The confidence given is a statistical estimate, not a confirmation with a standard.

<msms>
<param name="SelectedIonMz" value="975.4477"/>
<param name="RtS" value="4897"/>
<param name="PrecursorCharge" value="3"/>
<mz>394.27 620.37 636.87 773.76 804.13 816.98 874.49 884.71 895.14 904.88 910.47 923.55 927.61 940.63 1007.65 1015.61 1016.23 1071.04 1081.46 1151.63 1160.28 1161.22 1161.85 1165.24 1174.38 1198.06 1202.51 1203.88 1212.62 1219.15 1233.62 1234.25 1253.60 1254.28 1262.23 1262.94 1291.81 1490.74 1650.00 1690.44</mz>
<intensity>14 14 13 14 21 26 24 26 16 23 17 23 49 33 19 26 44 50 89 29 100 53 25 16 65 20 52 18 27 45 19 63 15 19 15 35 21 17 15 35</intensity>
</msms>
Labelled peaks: {"1015.61": "y17++", "1081.46": "y18++", "1160.28": "y20++", "773.76": "y20+++", "1233.62": "y21++", "1262.23": "y22++", "895.14": "b10", "904.88": "b18++", "1202.51": "b23++", "620.37": "y5-NH3"}
Assignment: AGEGSGFGTMGMFYTVKSEHRGDFVEK
Probability: 90%
Chemical formula: C128H190N34O41S2
Explained intensity: 30%
Bond coverage: 7 of 26
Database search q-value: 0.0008
From protein: Heme-binding protein (JK351_12795, A0A8T5CGM3)
Residues whose order the peaks leave open: A1-S5, G8-T9, G11-S18, E19-D23, F24-K27

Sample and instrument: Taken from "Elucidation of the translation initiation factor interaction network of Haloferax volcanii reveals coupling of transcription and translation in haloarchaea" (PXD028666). The sample material stems from Haloferax volcanii. Nickel-chelating Sepharose affinity eluates dialyzed, trypsin digested, C18 desalted; nanoLC on 50 cm C18 column, Orbitrap Velos Pro, data-dependent CID or HCD MS/MS; Proteome Discoverer SEQUEST search. The sample: material: cytoplasmic extract, nickel affinity eluate; extract: His6-tag co-affinity isolation, tryptic digest. Enzyme: trypsin. Acquisition: CID on LTQ Orbitrap Velos. Fragment tolerance: 0.5 m/z.